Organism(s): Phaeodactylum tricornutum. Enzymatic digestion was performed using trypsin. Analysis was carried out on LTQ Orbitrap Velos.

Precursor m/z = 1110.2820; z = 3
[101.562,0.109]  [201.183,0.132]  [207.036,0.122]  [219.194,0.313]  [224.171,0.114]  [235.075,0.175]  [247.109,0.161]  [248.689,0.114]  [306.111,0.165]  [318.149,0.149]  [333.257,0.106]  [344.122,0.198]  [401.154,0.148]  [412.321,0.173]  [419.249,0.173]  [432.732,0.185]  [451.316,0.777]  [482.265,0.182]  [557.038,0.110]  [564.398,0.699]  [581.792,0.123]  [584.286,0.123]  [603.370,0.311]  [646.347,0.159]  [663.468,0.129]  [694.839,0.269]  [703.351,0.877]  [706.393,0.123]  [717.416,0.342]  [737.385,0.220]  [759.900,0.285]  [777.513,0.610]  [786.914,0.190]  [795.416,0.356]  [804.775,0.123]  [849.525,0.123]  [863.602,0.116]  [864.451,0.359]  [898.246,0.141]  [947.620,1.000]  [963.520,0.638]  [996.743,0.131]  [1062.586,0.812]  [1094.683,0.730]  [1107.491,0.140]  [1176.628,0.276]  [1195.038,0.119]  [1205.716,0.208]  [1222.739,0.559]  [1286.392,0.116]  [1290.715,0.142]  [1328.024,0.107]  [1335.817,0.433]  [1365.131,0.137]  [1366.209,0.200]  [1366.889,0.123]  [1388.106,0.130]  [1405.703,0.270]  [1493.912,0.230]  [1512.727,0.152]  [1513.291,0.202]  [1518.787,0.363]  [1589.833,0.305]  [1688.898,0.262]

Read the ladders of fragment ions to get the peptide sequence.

Precursor neutral mass is 3327.824 Da (m/z 1110.2820, charge state 3+).

y ladder from the C-terminus, baseline water + proton = 19.018:
y1 451.316: +432.298 = K(+304.21)
y2 564.398: +113.082 = L/I
y3 663.468: +99.070 = V
y4 777.513: +114.045 = N
y6 947.620: +170.107 = a gap that fits A + V, or G + L/I (order open)
y7 1094.683: +147.063 = F
y8 1222.739: +128.056 = Q
y9 1335.817: +113.078 = L/I
MH+ minus the last y ion: 1993.01 = an unread stretch

Reading from the N-terminal end, the b series starts at a proton (1.007):
b1 419.249: +418.242 = N with the terminal +304.21
b3 603.370: +184.121 = a gap that fits A + L/I (order open)
b4 717.416: +114.046 = N
b5 864.451: +147.035 = M(+15.99)
b6 963.520: +99.069 = V
b7 1062.586: +99.066 = V
b8 1176.628: +114.042 = N
b10 1405.703: +229.075 = a gap that fits D + N (order open)
b11 1518.787: +113.084 = L/I
b12 1589.833: +71.046 = A
b13 1688.898: +99.065 = V

Joining the ladders at b 1688.898 and y 1335.817: 305.12 = an unread stretch

These steps get as far as (+304.21)-N<184.121>NM(+15.99)VVN<229.075>LAV<305.12>LQF<170.107>NVLK(+304.21), leaving the gaps open. L is written for L/I.

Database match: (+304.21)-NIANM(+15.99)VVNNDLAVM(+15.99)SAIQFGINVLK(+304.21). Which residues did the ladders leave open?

The gap of 184.121 is IA, calculated 184.121.
The gap of 229.075 is ND, calculated 229.070.
The gap of 305.12 is M(+15.99)SA, calculated 305.105.
The gap of 170.107 is GI, calculated 170.106.
Whole peptide: calculated 3327.814 Da, measured 3327.824.

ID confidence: high, 99%
Interpreted peaks:
mz,ion
235.075,internal M(+15.99)S
247.109,internal M(+15.99)V
306.111,internal M(+15.99)SA
318.149,internal AVM(+15.99)
419.249,b1
451.316,y1
564.398,y2
603.370,b3
663.468,y3
717.416,b4
777.513,y4
864.451,b5
947.620,y6
963.520,b6
1062.586,b7
1094.683,y7
1176.628,b8
1205.716,y8-NH3
1222.739,y8
1335.817,y9
1405.703,b10
1493.912,y11
1518.787,b11
1589.833,b12
1688.898,b13